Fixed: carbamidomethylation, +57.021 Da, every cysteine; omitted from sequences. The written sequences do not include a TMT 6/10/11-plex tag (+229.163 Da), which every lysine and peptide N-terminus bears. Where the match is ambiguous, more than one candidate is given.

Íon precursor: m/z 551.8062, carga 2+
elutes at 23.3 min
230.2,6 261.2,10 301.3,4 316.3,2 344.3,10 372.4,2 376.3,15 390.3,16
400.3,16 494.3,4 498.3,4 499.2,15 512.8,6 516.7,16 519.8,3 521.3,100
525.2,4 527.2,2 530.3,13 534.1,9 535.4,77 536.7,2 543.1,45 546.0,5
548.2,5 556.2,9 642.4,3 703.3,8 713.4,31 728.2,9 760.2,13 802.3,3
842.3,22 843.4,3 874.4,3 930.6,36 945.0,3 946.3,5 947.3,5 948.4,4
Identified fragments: 703.3 is y7, 802.3 is y8 +V, 301.3 is b1 +A, 400.3 is b2 +V, 556.2 is b4 +GV, 728.2 is b6 +DG, 530.3 is y5-17, 372.4 is a2, 543.1 is precursor-18^2
Call: AVGVDGAER, probability 90%
Modified residues: only the fixed ones; Formula: C43[13C]4H80N13[15N]O16; Mass error: -0.3 ppm; Intensity explained: 20%; Cleavages seen: 4 of 8; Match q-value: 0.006; Protein match: PHD finger protein 20-like protein 1 (Phf20l1, Q8CCJ9); Residues: 289-297; Protein's organism: Mus musculus; Measured neutral mass: 1101.598 Da; Stretches of unproven order: G3-V4, D5-G6, A7-R9

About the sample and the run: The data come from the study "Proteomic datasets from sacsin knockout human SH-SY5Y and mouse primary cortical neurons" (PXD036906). organism=Mus musculus. Cleavage enzyme: trypsin. Peptide fragmentation: CID. MS2 resolution: low (0.5 m/z tolerance).